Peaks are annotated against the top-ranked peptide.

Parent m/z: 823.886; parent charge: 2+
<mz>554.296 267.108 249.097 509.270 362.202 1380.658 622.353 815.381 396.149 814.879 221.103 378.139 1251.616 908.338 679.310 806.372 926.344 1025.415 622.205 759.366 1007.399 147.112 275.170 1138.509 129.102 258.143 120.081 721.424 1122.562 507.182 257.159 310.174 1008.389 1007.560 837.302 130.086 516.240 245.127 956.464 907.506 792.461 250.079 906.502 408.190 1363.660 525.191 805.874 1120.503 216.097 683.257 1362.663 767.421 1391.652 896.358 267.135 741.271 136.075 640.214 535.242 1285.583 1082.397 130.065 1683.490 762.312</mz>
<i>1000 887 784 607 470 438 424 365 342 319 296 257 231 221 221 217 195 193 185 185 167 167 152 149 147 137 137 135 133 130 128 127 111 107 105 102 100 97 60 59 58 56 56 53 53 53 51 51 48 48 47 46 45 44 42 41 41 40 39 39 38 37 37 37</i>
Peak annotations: 147.112 is y1; 275.170 is y2; 362.202 is y3; 509.270 is y4; 622.353 is y5; 721.424 is y6; 792.461 is y7; 906.502 is y8; 1007.560 is y9; 1122.562 is y10; 1251.616 is y11; 1380.658 is y12; 759.366 is y13²⁺; 267.108 is b2; 396.149 is b3; 525.191 is b4; 640.214 is b5; 741.271 is b6; 926.344 is b8; 1025.415 is b9; 1138.509 is b10; 1285.583 is b11; 129.102 is y1-H2O; 130.086 is y1-NH3; 257.159 is y2-H2O; 258.143 is y2-NH3; 1362.663 is y12-H2O; 249.097 is b2-H2O; 378.139 is b3-H2O; 507.182 is b4-H2O; 622.205 is b5-H2O; 837.302 is b7-H2O; 908.338 is b8-H2O; 1007.399 is b9-H2O; 1008.389 is b9-NH3; 1120.503 is b10-H2O; 814.879 is precursor-H2O²⁺; 815.381 is precursor-NH3²⁺; 216.097 is internal TN; 120.081 is imm. F; 907.506 is y8 M+1; 1363.660 is y12-H2O M+1
Best match: EHEEDTNAVIFSQK (99%)
Molecular formula: C70H107N19O27
Calculated monoisotopic mass: 1645.7584 Da
Matched intensity: 76%
Cleavages seen: 13 of 13
Source protein: Origin recognition complex subunit 2 (ORC2, Q13416)
Measured neutral mass: 1645.757 Da

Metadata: The sample under study is from Homo sapiens. Sample conditions: strain: K562; treatment: none (nuclear proteome); extract: nuclear extract, FASP digest; method: label-free, SAX fractionation; fraction: SAX pH 6. Fragmented by HCD.